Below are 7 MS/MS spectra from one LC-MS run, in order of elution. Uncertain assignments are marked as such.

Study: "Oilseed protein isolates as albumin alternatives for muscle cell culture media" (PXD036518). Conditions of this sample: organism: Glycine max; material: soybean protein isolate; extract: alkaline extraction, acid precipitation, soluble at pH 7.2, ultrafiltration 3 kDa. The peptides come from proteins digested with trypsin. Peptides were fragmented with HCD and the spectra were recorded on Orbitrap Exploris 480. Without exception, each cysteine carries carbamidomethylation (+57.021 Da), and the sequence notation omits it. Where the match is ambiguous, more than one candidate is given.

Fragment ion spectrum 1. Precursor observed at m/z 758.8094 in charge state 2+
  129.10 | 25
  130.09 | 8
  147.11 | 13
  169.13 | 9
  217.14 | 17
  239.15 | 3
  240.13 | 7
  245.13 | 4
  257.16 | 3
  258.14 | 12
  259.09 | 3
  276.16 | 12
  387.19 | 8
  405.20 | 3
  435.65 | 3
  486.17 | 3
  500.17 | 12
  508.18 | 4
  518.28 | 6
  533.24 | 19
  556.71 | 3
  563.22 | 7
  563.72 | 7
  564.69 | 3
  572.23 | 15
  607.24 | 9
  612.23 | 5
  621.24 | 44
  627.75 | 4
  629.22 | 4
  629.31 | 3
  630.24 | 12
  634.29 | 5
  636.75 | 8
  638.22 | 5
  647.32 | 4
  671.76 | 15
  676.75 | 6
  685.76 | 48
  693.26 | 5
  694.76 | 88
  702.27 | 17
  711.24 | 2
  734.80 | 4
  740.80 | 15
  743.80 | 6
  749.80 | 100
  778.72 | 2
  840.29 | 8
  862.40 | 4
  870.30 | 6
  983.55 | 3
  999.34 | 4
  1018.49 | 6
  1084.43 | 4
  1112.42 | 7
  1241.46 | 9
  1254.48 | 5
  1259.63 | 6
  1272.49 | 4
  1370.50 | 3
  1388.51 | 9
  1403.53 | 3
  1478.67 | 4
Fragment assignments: {"y1": 147.11, "y2": 276.16, "y3": 405.20, "y4": 518.28, "y5": 647.32, "y9(2+)": 572.23, "y10": 1272.49, "y10(2+)": 636.75, "y11": 1403.53, "y11(2+)": 702.27, "b2": 245.13, "b7": 870.30, "b8": 999.34, "b9": 1112.42, "b10": 1241.46, "b11": 1370.50, "y1-H2O": 129.10, "y1-NH3": 130.09, "y2-H2O": 258.14, "y3-H2O": 387.19, "y5-H2O": 629.31, "y9-H2O(2+)": 563.22, "y9-NH3(2+)": 563.72, "y10-H2O": 1254.48, "y10-H2O(2+)": 627.75, "y11-H2O(2+)": 693.26, "a2": 217.14, "a9": 1084.43, "p-H2O(2+)": 749.80, "EE internal": 259.09}
First choice: IMENQSEELEEK with a calcium ion in place of two protons (+37.947 Da) (unlocalised)
Match confidence: 0.90

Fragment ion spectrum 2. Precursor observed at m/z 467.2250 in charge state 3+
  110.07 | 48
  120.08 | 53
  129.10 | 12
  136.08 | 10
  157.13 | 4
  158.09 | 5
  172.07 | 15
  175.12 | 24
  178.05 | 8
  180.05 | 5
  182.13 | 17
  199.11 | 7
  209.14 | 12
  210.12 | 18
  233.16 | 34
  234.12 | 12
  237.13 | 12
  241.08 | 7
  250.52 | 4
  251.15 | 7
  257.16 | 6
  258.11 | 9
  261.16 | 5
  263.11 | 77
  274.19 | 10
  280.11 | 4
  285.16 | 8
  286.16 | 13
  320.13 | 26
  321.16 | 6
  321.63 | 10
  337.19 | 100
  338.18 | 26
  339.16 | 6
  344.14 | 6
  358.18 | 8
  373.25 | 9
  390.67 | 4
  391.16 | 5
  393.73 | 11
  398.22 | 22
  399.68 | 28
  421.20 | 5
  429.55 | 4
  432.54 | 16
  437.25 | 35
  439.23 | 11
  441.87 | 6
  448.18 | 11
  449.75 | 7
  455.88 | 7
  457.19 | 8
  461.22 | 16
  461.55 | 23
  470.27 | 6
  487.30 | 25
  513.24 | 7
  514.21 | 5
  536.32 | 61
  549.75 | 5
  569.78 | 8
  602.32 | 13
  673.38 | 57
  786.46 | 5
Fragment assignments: {"y1": 175.12, "y2": 274.19, "y3": 373.25, "y4": 487.30, "y5": 602.32, "y9(2+)": 513.24, "y10(2+)": 569.78, "b7(2+)": 399.68, "b8(2+)": 457.19, "b9(2+)": 514.21, "y1-NH3": 158.09, "y2-NH3": 257.16, "y4-NH3": 470.27, "b7-H2O(2+)": 390.67, "b7-NH3(2+)": 391.16, "b8-H2O(2+)": 448.18, "a2": 234.12, "p-H2O(3+)": 461.22, "p-NH3(3+)": 461.55, "imm F": 120.08}
First choice: NFLAGEKDNVVR + a calcium ion in place of two protons (+37.947 Da) (site open)
Match confidence: 0.90

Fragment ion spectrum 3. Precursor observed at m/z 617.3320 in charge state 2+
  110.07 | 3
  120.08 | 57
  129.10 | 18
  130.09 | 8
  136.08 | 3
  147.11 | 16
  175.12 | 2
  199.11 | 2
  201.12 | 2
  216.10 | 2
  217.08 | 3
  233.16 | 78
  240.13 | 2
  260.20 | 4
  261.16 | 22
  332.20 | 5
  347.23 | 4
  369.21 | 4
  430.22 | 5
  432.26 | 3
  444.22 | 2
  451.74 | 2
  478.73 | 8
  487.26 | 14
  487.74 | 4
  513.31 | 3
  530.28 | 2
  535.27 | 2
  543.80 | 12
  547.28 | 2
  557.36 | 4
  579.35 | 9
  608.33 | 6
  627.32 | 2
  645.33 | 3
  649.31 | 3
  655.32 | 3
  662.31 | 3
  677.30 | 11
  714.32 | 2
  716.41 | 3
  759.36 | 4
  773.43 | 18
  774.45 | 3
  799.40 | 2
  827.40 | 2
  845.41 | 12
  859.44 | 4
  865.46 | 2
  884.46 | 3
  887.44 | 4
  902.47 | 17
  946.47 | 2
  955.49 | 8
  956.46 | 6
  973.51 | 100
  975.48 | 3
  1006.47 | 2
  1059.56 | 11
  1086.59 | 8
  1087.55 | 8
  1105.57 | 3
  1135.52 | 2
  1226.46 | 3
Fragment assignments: no ion series assigned
First choice: unidentified

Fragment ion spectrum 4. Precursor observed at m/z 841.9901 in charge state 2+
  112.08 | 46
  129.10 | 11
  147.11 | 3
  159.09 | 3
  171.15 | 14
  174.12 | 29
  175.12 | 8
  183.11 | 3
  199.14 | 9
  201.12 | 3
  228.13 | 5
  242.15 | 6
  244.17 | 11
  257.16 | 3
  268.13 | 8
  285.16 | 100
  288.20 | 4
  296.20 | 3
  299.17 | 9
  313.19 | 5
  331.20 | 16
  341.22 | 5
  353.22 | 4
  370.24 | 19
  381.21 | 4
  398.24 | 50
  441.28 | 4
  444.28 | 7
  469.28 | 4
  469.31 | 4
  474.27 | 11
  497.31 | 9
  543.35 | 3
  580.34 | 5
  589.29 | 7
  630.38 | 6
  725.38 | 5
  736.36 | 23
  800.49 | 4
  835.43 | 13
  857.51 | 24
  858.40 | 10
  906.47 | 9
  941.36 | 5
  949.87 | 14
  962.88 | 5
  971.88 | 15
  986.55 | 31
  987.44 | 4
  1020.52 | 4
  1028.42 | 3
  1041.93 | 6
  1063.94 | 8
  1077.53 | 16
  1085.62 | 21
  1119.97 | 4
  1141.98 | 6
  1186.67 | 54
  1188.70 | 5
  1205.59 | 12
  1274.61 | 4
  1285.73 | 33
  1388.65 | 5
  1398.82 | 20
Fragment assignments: {"y1": 147.11, "y2": 244.17, "y3": 331.20, "y4": 444.28, "y5": 543.35, "y6": 630.38, "y8": 800.49, "y9": 857.51, "y10": 986.55, "y11": 1085.62, "y12": 1186.67, "y13": 1285.73, "y14": 1398.82, "b2": 285.16, "b3": 398.24, "b4": 497.31, "y3-H2O": 313.19, "b2-NH3": 268.13, "b3-NH3": 381.21, "b5-H2O": 580.34, "a1": 129.10, "a2": 257.16, "a3": 370.24, "VT-H2O internal": 183.11, "VT internal": 201.12, "GGL internal": 228.13, "QI internal": 242.15, "QIV internal": 341.22}
First choice: K[+27.9949]QIVTVEGGLSVISPK
Match confidence: 0.90
Mods: formylation on K1 | Elemental formula: C75H131N19O24 | Theoretical neutral mass: 1681.9614 Da | Explained intensity: 58%

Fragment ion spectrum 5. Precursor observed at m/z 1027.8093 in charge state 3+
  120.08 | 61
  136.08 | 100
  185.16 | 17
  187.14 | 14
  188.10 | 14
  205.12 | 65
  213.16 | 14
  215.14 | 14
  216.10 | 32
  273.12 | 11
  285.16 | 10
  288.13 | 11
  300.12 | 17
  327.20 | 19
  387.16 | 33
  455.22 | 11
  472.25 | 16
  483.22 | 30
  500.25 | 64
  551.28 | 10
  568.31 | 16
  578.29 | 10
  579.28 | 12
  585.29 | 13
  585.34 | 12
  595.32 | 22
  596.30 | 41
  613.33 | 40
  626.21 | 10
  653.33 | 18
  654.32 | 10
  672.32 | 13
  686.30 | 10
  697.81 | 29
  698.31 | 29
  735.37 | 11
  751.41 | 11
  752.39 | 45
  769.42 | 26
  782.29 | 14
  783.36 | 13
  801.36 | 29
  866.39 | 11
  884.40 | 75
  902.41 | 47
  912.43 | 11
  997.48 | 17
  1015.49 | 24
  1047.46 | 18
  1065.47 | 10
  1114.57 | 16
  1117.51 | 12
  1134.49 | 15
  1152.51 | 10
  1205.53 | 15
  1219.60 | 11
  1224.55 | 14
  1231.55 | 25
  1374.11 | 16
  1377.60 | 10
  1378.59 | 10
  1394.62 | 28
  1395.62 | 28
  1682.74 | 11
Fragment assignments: {"y2": 205.12, "y11": 1219.60, "b2": 216.10, "b3": 273.12, "b4": 387.16, "b5": 500.25, "b6": 613.33, "b8": 769.42, "b11": 1117.51, "b12": 1231.55, "b13": 1394.62, "b5-NH3": 483.22, "b6-H2O": 595.32, "b6-NH3": 596.30, "b7-NH3": 653.33, "b8-H2O": 751.41, "b8-NH3": 752.39, "b9-NH3": 912.43, "b13-NH3": 1377.60, "b25-NH3(2+)": 1374.11, "a2": 188.10, "a5": 472.25, "a6": 585.34, "LV-CO internal": 185.16, "TL-CO internal": 187.14, "LV internal": 213.16, "TL internal": 215.14, "GNL internal": 285.16, "PTK internal": 327.20, "PTKEE internal": 585.29, "PTKEES internal": 672.32, "imm F": 120.08, "imm Y": 136.08, "b13-NH3+i": 1378.59, "b13+i": 1395.62}
First choice: NTGNLLGVCGMNYFASYPTKEESETLVS
Match confidence: 0.90
Mods: only the fixed ones | Elemental formula: C133H205N33O47S2 | Theoretical neutral mass: 3080.4107 Da | Explained intensity: 63% | Termini: one end was not made by the enzyme

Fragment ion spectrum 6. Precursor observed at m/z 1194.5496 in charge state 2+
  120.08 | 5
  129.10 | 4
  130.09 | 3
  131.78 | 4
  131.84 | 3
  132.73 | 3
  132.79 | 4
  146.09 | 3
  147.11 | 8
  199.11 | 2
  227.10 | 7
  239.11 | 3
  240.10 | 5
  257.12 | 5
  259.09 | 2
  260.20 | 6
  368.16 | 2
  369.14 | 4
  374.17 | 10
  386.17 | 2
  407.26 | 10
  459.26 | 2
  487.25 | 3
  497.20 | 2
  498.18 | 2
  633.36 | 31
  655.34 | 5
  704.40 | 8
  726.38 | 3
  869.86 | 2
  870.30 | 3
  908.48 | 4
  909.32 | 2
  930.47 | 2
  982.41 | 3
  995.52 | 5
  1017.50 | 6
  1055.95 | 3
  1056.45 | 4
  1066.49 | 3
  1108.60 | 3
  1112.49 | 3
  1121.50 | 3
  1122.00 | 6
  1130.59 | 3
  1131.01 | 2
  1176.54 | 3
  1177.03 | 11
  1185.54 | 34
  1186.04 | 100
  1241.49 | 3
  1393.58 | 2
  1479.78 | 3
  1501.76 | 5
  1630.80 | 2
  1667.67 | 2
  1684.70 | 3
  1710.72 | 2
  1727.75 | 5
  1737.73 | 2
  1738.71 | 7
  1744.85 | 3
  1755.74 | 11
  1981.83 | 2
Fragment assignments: {"y1": 147.11, "y2": 260.20, "y3": 407.26, "y5": 633.36, "y6": 704.40, "y8": 908.48, "y9": 995.52, "y10": 1108.60, "y14": 1479.78, "y15": 1630.80, "y16": 1744.85, "y19(2+)": 1066.49, "b2": 257.12, "b3": 386.17, "b7": 909.32, "b12": 1393.58, "b15": 1684.70, "b16": 1755.74, "b18": 1981.83, "y1-H2O": 129.10, "y1-NH3": 130.09, "y20-NH3(2+)": 1122.00, "b2-H2O": 239.11, "b2-NH3": 240.10, "b3-H2O": 368.16, "b3-NH3": 369.14, "b4-H2O": 497.20, "b4-NH3": 498.18, "b15-NH3": 1667.67, "b16-H2O": 1737.73, "b16-NH3": 1738.71, "a16": 1727.75, "p-H2O(2+)": 1185.54, "p-NH3(2+)": 1186.04, "PE-CO internal": 199.11, "PE internal": 227.10, "EE internal": 259.09, "PEF internal": 374.17, "PEFL internal": 487.25, "imm F": 120.08}
First choice: QQEEENEGSNILSGFAPEFLK with a sodium ion in place of a proton (+21.982 Da) (unlocalised)
Match confidence: 0.90
Organism: Glycine max

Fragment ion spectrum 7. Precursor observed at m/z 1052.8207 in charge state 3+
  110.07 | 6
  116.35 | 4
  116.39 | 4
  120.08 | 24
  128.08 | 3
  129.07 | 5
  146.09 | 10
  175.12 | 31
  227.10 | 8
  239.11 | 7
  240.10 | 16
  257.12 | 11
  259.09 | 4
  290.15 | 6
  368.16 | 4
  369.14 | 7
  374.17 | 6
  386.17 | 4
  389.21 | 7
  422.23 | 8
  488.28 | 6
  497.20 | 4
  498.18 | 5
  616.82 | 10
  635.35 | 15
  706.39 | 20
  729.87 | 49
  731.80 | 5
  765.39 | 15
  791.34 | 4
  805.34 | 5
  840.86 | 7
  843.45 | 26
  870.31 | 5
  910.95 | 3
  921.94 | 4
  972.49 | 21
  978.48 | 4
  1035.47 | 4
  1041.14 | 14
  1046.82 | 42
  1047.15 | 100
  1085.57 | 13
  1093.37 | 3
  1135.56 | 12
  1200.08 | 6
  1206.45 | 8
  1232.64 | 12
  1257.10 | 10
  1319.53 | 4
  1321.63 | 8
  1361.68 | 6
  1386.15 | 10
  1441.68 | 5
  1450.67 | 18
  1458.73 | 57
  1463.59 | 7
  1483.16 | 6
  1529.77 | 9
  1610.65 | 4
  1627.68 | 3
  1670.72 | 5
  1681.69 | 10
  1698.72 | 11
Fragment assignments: no ion series assigned
First choice: unknown